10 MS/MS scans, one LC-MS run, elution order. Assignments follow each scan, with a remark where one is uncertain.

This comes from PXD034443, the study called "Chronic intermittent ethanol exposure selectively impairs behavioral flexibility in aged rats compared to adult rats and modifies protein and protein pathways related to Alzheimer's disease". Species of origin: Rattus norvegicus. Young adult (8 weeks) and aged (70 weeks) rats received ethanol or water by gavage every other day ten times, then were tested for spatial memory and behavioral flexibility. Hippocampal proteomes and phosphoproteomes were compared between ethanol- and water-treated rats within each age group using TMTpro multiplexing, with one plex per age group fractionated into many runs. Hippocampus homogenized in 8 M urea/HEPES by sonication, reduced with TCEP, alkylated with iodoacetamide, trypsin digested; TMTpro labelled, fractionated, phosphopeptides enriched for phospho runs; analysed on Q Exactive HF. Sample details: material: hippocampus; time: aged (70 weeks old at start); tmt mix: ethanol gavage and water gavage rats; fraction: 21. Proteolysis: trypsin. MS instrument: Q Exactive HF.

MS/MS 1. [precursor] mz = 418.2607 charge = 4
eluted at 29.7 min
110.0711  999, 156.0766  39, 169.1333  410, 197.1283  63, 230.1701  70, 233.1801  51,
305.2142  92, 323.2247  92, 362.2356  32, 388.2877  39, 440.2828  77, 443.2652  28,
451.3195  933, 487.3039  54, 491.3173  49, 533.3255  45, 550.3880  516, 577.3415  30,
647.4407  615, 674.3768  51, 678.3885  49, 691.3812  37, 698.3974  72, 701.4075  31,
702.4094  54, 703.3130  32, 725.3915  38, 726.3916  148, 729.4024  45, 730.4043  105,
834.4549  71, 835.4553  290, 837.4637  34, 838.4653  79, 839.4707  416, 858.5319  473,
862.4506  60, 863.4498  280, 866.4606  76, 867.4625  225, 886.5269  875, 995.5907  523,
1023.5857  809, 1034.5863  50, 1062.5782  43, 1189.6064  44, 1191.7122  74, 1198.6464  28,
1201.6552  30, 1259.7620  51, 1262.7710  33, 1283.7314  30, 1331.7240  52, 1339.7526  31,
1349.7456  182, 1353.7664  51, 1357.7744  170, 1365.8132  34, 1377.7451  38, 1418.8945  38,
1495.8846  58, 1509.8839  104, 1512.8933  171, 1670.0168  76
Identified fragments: y1 +K(tmtpro) at 451.32 | y2 +V at 550.39 | y3 +P at 647.44 | b4 at 839.47 | b6 +AI at 1023.59 | a6 at 995.59 | precursor at 1670.02 | whole tag at 305.21
Call: (tmtpro)-ENRLAIPVK(tmtpro) + a sodium ion in place of a proton (+21.982 Da) (site open), probability 0.90
Protein match: Ankyrin 1 (Ank1, A0A8I5ZJ94)
Species: Rattus norvegicus

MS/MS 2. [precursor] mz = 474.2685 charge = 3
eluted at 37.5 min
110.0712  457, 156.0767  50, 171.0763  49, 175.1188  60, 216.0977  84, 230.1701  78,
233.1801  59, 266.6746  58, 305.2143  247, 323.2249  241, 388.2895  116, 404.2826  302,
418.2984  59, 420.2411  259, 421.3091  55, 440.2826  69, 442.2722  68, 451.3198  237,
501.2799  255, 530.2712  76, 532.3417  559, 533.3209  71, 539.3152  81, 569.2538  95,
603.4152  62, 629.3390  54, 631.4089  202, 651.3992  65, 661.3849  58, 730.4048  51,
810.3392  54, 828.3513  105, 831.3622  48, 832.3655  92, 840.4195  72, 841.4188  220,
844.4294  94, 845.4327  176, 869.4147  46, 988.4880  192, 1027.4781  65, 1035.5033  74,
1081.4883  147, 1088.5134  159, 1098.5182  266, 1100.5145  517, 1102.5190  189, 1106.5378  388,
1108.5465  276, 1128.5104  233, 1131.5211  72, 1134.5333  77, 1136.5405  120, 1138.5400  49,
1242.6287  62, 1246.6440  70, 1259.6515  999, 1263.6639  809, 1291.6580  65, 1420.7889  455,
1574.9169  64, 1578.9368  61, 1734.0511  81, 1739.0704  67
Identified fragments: none
Call: unassigned

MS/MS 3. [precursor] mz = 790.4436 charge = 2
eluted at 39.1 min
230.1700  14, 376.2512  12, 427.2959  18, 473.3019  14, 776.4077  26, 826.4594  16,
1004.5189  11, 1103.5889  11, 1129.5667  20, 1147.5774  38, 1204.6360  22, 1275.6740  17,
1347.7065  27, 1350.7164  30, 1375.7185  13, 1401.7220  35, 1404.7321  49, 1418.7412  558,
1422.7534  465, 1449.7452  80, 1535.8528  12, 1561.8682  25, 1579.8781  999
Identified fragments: y6 at 1004.52 | y7 +V at 1103.59 | y8 +T at 1204.64 | b1 +(tmtpro)-A at 376.25 | b5 at 826.46 | b8 +SSE at 1129.57 | precursor at 1579.88
Call: (tmtpro)-ATVVESSEK(tmtpro) + a sodium ion in place of a proton (+21.982 Da) (site open), probability 0.40; else another sequence or form, probability 0.60

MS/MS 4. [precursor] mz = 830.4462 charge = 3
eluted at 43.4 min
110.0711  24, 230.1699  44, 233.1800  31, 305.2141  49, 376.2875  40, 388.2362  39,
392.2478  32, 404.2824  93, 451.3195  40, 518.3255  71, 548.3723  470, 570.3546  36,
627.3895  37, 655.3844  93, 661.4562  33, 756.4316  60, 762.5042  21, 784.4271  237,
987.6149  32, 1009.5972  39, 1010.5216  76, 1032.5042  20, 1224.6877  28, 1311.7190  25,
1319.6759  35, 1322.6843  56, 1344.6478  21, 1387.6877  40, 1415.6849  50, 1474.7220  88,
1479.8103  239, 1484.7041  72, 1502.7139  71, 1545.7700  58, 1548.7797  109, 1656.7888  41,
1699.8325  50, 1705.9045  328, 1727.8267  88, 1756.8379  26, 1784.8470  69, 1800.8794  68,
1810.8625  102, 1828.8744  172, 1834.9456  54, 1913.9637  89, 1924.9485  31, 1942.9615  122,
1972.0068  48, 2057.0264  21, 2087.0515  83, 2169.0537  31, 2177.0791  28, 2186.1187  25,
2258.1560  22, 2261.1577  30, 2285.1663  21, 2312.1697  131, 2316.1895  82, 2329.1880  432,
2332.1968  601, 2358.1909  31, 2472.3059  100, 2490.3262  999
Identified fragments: none
Call: unknown

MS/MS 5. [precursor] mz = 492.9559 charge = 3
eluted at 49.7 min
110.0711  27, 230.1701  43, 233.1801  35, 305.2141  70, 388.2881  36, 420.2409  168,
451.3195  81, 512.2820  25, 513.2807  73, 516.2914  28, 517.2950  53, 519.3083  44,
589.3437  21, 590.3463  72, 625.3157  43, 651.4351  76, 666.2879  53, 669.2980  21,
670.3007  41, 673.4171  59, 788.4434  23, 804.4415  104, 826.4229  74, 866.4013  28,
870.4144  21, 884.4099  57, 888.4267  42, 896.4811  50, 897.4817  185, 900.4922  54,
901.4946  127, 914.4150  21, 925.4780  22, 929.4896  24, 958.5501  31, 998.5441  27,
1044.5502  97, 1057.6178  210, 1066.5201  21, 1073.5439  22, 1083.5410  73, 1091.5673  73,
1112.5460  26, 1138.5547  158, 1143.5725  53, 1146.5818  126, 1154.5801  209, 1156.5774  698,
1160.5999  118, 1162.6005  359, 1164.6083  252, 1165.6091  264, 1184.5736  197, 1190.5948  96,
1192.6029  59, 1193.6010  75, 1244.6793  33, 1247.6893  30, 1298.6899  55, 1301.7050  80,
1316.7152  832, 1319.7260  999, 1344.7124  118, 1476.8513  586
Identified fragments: y1 +K(tmtpro) at 451.32 | y3 +TV at 651.44 | y4 +D(na) at 788.44 | y6 +AV at 958.55 | y7 +V at 1057.62 | b1 +(tmtpro)-D at 420.24 | b2 +V at 519.31 | b3 +A at 590.35 | b5 +VD(na) at 826.42 | precursor at 1476.85 | whole tag at 305.21
Call: (tmtpro)-DVAVDTVK(tmtpro), carrying a sodium ion in place of a proton (+21.982 Da) at an undetermined site, probability 0.40; else another sequence or form, probability 0.60

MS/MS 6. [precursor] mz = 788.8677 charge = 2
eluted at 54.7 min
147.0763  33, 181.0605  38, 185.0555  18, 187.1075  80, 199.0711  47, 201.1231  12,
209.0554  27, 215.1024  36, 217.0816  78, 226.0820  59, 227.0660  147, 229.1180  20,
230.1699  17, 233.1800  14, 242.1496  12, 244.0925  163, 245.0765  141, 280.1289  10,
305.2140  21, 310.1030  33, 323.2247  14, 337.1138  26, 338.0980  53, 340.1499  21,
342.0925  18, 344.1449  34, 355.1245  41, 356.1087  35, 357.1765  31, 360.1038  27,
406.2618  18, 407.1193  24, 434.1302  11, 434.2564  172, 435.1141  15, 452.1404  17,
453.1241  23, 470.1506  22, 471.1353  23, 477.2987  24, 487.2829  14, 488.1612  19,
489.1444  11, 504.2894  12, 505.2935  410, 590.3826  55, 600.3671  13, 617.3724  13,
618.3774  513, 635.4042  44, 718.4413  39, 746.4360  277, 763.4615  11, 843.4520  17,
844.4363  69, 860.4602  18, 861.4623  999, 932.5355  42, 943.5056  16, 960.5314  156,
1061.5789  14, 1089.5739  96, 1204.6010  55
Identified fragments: y1 +Q at 147.08 | y2 +N(-nh3) at 244.09 | y4 +DE at 488.16 | b1 +(tmtpro)-E at 434.26 | b2 +A at 505.29 | b3 +L at 618.38 | b4 +Q at 746.44 | b5 +D at 861.46 | b6 +V at 960.53 | b7 +E at 1089.57 | b8 +D at 1204.60 | y2-H2O at 226.08 | y2-NH3 at 227.07 | y3-H2O at 355.12 | y3-NH3 at 356.11 | y4-H2O at 470.15 | y4-NH3 at 471.14 | b2-H2O at 487.28 | b3-H2O at 600.37 | b5-H2O at 843.45 | b5-NH3 at 844.44 | b6-NH3 at 943.51 | a1 at 406.26 | a2 at 477.30 | a3 at 590.38 | a4 at 718.44 | a6 at 932.54 | a7 at 1061.58 | DV-CO internal at 187.11 | VE-CO internal at 201.12 | DV internal at 215.10 | ED-CO internal at 217.08 | VE internal at 229.12 | LQ internal at 242.15 | ED internal at 245.08 | DEN(-nh3) internal at 342.09 | DVE internal at 344.14 | LQD internal at 357.18 | whole tag at 305.21
Call: (tmtpro)-EALQDVEDEN(-nh3)Q, probability 0.70; else another sequence or form, probability 0.30

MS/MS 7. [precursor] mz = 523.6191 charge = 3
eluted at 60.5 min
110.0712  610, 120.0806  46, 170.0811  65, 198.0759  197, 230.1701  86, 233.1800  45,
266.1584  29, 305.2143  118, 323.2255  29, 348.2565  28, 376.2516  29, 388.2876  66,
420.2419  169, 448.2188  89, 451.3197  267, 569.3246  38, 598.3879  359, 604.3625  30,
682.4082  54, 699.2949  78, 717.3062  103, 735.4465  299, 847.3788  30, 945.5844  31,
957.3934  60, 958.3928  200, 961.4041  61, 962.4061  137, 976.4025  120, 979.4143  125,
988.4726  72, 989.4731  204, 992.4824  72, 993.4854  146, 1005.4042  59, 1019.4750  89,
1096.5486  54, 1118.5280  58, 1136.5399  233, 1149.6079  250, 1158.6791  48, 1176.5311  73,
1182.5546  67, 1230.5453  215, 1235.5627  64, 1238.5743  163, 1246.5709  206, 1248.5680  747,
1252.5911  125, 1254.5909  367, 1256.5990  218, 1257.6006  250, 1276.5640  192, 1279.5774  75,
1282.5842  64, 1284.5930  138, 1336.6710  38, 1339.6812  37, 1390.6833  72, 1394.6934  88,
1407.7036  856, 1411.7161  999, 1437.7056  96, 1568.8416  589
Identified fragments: none
Call: not identified

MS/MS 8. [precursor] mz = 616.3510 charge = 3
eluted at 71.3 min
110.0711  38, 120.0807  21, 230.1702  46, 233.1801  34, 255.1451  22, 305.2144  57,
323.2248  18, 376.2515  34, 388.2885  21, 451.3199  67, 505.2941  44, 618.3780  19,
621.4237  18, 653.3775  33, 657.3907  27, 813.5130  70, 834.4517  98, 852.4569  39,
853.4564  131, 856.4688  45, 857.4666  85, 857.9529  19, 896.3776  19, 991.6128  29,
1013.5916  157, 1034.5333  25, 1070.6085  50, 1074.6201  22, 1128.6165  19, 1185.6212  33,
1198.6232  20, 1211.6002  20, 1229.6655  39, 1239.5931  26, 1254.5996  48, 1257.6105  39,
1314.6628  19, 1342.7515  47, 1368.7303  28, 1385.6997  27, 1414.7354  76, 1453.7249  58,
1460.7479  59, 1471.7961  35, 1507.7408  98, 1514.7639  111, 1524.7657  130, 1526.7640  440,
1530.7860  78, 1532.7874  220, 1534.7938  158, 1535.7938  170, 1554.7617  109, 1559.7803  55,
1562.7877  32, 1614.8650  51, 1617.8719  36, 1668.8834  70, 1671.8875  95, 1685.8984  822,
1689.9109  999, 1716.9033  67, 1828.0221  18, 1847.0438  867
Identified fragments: none
Call: no reliable match

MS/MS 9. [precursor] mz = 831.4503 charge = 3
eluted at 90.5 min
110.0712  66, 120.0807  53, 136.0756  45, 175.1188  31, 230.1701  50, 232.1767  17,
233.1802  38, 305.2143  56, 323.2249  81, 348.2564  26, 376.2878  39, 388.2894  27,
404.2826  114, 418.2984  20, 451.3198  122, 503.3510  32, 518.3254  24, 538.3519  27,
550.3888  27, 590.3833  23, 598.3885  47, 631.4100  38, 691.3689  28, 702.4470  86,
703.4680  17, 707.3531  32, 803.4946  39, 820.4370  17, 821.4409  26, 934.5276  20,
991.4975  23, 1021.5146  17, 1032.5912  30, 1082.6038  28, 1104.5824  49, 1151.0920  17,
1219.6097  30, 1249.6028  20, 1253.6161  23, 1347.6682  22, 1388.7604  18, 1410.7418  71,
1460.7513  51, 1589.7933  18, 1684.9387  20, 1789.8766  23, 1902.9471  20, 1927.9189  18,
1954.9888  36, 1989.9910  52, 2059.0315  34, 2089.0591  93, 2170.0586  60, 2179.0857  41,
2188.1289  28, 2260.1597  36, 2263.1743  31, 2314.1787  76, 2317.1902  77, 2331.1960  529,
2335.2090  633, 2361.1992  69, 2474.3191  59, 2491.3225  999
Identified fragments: y1 +K(tmtpro) at 451.32 | y2 +S at 538.35 | y7 at 1082.60 | y8 +D(na) at 1219.61 | y9 +Q at 1347.67 | y10 +L at 1460.75 | y11 +E at 1589.79 | y13 +EA at 1789.88 | y14 +L at 1902.95 | y15 +S at 1989.99 | y16 +V at 2089.06 | b1 +(tmtpro)-V at 404.28 | b2 +V at 503.35 | b3 +S at 590.38 | b4 +L at 703.47 | b7 +EAE at 1032.59 | b10 +LQD(na) at 1410.74 | b15 at 1954.99 | a1 at 376.29 | whole tag at 305.21
Call: (tmtpro)-VVSLEAELQDISSQESK(tmtpro), carrying a sodium ion in place of a proton (+21.982 Da) at an undetermined site, probability 0.90
Protein match: Unconventional myosin-XVIIIa (Myo18a, D3ZFD0)
Species: Rattus norvegicus

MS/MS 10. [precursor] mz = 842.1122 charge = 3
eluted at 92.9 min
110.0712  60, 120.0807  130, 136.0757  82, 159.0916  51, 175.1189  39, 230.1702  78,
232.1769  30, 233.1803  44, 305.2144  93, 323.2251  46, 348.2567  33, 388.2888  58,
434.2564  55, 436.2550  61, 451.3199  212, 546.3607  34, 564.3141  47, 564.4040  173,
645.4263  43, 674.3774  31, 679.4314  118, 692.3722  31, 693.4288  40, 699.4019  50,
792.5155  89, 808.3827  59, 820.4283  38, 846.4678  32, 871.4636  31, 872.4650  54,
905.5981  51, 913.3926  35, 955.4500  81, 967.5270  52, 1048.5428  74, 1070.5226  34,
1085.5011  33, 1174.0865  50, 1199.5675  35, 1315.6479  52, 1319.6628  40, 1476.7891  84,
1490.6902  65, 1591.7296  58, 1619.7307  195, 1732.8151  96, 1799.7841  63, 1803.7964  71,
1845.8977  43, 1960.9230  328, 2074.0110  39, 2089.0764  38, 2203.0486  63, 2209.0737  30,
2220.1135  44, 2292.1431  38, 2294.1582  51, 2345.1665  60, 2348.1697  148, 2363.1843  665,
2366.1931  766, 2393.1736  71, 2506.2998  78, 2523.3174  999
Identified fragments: y1 +K(tmtpro) at 451.32 | y2 +I at 564.40 | y3 +D at 679.43 | y4 +L at 792.52 | y5 +L at 905.60 | y9 at 1476.79 | y14 at 2089.08 | b1 +(tmtpro)-M at 436.26 | b2 +Q at 564.31 | b3 +Q at 692.37 | b4 +Q at 820.43 | b6 +LD at 1048.54 | b7 +E(na) at 1199.57 | b9 +YQ at 1490.69 | b10 +E at 1619.73 | b11 +L at 1732.82 | b12 +L at 1845.90 | b13 +D at 1960.92 | b14 +I at 2074.01 | a10 at 1591.73 | immonium Y at 136.08 | whole tag at 305.21
Call: (tmtpro)-MQQQLDEYQELLDIK(tmtpro) and a sodium ion in place of a proton (+21.982 Da), position not fixed by the fragments, probability 0.90